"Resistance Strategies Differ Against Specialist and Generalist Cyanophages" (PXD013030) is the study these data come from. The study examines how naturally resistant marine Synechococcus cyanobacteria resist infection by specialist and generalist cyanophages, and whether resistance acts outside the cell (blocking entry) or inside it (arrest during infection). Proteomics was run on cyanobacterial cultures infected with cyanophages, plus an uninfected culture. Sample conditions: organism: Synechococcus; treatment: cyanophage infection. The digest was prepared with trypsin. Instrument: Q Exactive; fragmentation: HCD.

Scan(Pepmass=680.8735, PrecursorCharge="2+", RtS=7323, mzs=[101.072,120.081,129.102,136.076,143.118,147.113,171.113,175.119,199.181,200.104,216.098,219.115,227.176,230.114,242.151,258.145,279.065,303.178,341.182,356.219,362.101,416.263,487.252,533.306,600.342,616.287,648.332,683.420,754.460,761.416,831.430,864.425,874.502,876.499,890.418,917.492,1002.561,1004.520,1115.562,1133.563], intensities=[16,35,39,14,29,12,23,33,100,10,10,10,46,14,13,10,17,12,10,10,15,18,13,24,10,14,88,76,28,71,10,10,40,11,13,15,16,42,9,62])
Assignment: LGSTQLIN(deam)GTISR
Confidence in the match: 99%
Alternative assignments: none found
Formula: C57H101N17O21
Calculated mass: 1359.7358 Da
Error: -2.5 ppm
Cleavages seen: 8 of 12
Residues the ladder does not order: L1-G2, G9-S12
Fragment assignments: {"y(1) +R": 175.119, "y(5)": 533.306, "y(6) +N(deam)": 648.332, "y(7) +I": 761.416, "y(8) +L": 874.502, "y(9) +Q": 1002.561, "b(2) +LG": 171.113, "b(3) +S": 258.145, "b(5) +TQ": 487.252, "b(6) +L": 600.342, "b(4)-H2O": 341.182, "a(2)": 143.118, "immonium Q": 101.072}